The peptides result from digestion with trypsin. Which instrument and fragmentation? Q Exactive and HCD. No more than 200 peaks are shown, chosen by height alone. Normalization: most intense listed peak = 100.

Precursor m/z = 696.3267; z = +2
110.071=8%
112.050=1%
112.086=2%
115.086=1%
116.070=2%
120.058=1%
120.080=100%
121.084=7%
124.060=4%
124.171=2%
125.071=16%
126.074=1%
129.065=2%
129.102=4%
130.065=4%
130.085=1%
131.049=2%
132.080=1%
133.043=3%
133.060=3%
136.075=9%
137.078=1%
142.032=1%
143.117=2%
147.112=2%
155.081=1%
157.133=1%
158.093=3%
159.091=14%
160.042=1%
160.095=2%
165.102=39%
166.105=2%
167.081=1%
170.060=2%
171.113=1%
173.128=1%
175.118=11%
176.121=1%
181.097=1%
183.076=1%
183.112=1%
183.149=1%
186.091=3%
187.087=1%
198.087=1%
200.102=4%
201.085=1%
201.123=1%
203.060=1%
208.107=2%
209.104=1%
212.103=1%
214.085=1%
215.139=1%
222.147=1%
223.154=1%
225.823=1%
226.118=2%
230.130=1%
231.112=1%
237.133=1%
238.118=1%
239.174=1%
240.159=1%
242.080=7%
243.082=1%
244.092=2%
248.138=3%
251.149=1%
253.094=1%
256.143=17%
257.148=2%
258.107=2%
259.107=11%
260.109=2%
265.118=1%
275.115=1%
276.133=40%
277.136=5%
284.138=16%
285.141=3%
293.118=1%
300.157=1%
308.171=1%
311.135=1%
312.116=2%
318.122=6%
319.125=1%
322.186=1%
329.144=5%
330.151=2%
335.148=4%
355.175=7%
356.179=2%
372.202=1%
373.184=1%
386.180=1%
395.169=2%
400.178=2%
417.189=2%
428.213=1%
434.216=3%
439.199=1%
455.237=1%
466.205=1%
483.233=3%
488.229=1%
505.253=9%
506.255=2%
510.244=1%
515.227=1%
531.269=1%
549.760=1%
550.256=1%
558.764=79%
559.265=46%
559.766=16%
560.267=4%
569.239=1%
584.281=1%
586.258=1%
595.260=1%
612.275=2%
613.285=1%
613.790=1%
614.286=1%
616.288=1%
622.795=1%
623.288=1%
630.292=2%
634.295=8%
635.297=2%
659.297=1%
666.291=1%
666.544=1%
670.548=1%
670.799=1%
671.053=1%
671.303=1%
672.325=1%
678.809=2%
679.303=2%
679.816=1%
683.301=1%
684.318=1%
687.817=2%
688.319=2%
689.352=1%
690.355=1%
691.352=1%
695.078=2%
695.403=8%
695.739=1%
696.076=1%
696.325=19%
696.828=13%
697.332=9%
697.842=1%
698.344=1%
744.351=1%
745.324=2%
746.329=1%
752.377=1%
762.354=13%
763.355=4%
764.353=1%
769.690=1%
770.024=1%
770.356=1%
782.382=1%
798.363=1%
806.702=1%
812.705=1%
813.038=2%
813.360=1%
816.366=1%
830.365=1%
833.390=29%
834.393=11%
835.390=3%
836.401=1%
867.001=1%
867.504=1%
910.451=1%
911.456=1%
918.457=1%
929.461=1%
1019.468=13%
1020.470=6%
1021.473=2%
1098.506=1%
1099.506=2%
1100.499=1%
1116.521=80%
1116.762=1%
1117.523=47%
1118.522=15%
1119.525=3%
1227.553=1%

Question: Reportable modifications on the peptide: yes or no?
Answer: Yes, the peptide has carbamidomethylation on C10.

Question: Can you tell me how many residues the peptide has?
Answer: Peptide length = 11 residues.

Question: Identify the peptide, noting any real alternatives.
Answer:
1. FQPWAQEAVC(cam)R	99%

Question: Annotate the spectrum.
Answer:
ion	m/z
immonium R-17	112.09
immonium F	120.08
immonium F 13C	121.08
immonium C(cam)	133.04
AV-28 internal	143.12
y1-17	158.09
immonium W	159.09
immonium W 13C	160.10
AV internal	171.11
y1	175.12
y1 13C	176.12
EA-18 internal	183.08
AQ internal	200.10
EA internal	201.09
QP internal	226.12
a2	248.14
PW-28 internal	256.14
PW-28 internal 13C	257.15
QE internal	258.11
b2-17	259.11
b2-17 13C	260.11
b2	276.13
b2 13C	277.14
PW internal	284.14
PW internal 13C	285.14
AQE-18 internal	311.14
y2-17	318.12
y2-17 13C	319.13
AQE internal	329.14
y2	335.15
b3-18	355.18
b3-18 13C	356.18
b3	373.18
WAQ internal	386.18
AQEA internal	400.18
y3-17	417.19
QEAV internal	428.21
y3	434.22
QPWA internal	483.23
y4-17	488.23
y4	505.25
y4 13C	506.26
y9-18^2	549.76
y9-17^2	550.26
y9^2	558.76
y9^2 13C	559.27
y9^2 13C2	559.77
y9^2 13C3	560.27
PWAQE internal	612.28
y10-18^2	613.79
y10-18^2 13C	614.29
y5-18	616.29
y10^2	622.80
y5	634.30
y5 13C	635.30
p-17^2	687.82
p-17^2 13C	688.32
p^2	696.33
p^2 13C	696.83
p^2 13C2	697.33
y6-17	745.32
y6-17 13C	746.33
y6	762.35
y6 13C	763.36
y6 13C2	764.35
y7-17	816.37
y7	833.39
y7 13C	834.39
y7 13C2	835.39
y7 13C3	836.40
y8	1019.47
y8 13C	1020.47
y8 13C2	1021.47
y9-18	1098.51
y9	1116.52
y9 13C	1117.52
y9 13C2	1118.52
y9 13C3	1119.53
y10-17	1227.55